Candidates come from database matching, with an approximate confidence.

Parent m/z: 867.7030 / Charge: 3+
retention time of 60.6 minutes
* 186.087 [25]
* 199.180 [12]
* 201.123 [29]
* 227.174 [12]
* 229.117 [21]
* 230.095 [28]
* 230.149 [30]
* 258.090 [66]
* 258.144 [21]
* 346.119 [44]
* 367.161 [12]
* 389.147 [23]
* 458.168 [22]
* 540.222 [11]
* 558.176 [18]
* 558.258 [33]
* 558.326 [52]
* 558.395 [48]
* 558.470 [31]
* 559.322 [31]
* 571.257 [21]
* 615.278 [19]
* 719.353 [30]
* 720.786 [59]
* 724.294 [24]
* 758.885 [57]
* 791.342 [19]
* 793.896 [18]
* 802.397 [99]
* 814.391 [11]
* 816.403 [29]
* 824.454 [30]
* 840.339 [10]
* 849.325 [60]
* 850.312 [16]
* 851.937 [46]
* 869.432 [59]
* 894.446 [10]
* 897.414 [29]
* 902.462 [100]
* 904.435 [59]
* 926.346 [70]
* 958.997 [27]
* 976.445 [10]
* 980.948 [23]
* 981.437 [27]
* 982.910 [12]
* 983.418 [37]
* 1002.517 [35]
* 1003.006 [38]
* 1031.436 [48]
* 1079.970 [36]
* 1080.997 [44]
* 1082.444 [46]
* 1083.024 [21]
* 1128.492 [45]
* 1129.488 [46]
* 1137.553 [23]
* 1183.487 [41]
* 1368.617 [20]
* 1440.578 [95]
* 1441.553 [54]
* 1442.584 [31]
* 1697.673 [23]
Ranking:
#1 GQC(+57.02)PPPPGLPC(+57.02)PC(+57.02)TGVSDC(+57.02)SGGTDK (prob. 0.99)
PTMs: carbamidomethylation on C3, carbamidomethylation on C11, carbamidomethylation on C13 and carbamidomethylation on C19
Formula: C104H165N31O39S4
Monoisotopic mass: 2600.0764 Da
Mass error: +4.1 ppm
Matched intensity: 35%
Source protein: CD320 antigen (CD320, Q9NPF0)
Location: 98-122
Species: Homo sapiens
Observed mass: 2600.087 Da
Peak labels: 186.087: b2; 258.144: int TGV; 346.119: b3; 540.222: b5; 559.322: int PPPPGL; 720.786: y14 2+; 724.294: y7; 791.342: b8; 840.339: y16-H2O 2+; 849.325: y16 2+; 904.435: b9; 926.346: y9; 982.910: y19 2+; 1031.436: y20 2+; 1079.970: y21 2+; 1082.444: y11; 1128.492: y22 2+; 1183.487: y12; 1440.578: y14; 1697.673: y16

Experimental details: Biological source: Homo sapiens. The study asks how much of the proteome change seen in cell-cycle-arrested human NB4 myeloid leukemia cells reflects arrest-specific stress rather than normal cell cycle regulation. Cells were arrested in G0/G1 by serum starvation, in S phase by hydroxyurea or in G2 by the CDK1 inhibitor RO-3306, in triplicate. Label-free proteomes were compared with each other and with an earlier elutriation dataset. Sample details: strain: NB4; material: cells; medium: RPMI-1640; method: label-free nanoLC-MS/MS, Q Exactive, Top10 HCD. Peptides were produced with trypsin as the protease. Fragmented using HCD.